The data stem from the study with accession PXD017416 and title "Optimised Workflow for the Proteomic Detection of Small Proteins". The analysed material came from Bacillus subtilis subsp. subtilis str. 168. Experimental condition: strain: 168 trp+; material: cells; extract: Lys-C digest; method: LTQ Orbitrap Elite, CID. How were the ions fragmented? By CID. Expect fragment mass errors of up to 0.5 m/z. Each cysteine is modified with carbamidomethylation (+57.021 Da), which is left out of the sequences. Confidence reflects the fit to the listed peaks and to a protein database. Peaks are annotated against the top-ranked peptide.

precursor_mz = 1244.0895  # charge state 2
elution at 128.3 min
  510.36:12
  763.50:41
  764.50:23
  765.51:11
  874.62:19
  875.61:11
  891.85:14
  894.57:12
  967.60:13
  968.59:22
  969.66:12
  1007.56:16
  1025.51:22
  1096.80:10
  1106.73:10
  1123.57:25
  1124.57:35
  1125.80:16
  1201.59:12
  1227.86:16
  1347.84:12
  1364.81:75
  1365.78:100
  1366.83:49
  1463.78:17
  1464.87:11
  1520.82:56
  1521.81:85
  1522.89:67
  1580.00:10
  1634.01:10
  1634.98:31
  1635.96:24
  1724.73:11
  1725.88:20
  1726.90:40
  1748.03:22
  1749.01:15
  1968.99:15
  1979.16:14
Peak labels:
510.36,y4
763.50,y7
1364.81,y12
1463.78,y13
1520.82,y14
1634.01,y15
967.60,b9
1123.57,b11
1724.73,b16
1007.56,b10-NH3
764.50,y7 iso1
1464.87,y13 iso1
Candidates, best first:
- ACAMSGYLLGVNPFDQPGVEAYK [0.90]
Modifications: only the fixed ones | Formula: C111H167N27O34S2 | Calculated mass: 2486.1610 Da | Error: +1.4 ppm | Matched intensity: 30% | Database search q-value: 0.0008 | Protein's organism: Bacillus subtilis | Measured neutral mass: 2486.164 Da